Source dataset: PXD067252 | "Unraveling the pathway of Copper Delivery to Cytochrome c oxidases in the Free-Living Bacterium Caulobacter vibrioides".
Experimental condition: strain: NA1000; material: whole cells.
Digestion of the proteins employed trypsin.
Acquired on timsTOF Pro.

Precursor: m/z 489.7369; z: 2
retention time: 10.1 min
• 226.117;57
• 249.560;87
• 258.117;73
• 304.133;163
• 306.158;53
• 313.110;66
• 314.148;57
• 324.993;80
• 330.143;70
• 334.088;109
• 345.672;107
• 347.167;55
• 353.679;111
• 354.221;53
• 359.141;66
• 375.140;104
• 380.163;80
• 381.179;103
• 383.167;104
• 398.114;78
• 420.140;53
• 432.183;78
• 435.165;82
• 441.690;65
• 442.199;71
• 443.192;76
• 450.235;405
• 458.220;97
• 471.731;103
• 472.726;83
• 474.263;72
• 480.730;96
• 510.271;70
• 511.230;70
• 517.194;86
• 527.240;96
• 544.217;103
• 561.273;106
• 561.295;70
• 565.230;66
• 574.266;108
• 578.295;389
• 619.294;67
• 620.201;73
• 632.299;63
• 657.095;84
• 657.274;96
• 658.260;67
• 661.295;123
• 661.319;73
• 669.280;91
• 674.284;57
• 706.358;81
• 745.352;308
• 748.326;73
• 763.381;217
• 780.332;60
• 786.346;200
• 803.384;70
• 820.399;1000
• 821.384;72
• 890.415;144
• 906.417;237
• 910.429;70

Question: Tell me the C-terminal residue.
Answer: Lysine [K].

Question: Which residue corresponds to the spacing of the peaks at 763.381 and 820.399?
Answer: The match is glycine (G): gap 57.018, residue mass 57.021.

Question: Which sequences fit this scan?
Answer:
#1 ASGGQQAMTK	0.99

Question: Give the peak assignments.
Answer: 820.399: y8+, 450.235: y4+, 578.295: y5+, 745.352: y7-H2O+, 763.381: y7+, 304.133: int AMT, 890.415: y9-NH3+, 353.679: y6++, 561.273: y5-NH3+, 383.167: b5-H2O+, 480.730: prec-H2O++, 706.358: y6+, 330.143: int SGGQ, 511.230: b6-H2O+, 803.384: y8-NH3+, 314.148: int GQQ

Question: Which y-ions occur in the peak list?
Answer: y4, y5, y6, y7 and y8.

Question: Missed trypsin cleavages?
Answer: It has none.